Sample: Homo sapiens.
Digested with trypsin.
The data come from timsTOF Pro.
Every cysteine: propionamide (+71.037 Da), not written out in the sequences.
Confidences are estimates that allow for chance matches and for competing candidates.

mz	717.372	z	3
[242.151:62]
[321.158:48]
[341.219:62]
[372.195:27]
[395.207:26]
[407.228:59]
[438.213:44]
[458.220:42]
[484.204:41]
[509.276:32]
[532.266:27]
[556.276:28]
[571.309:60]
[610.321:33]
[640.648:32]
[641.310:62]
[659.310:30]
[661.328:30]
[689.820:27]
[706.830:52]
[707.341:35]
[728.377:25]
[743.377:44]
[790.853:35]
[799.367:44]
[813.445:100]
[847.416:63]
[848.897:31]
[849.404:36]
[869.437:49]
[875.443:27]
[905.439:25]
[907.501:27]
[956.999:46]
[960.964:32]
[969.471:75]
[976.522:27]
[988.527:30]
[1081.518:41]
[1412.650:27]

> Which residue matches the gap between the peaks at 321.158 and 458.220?
The gap comes to 137.062. The residue that fits is histidine (H), residue mass 137.059.

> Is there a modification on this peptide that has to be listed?
Nope.

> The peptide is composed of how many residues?
Residues: 18.

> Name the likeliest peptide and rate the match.
VLQLVNATTEYAEFLHCK
Probability: 0.99

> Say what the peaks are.
y2 321.158
y3 458.220
y4 571.309
y6 847.416
y8 1081.518
y11 1412.650
y11^2+ 706.830
y13^2+ 799.367
y14^2+ 848.897
y15^2+ 905.439
y16^2+ 969.471
b3 341.219
y13-NH3^2+ 790.853
y16-NH3^2+ 960.964
y14^2+ isotope 849.404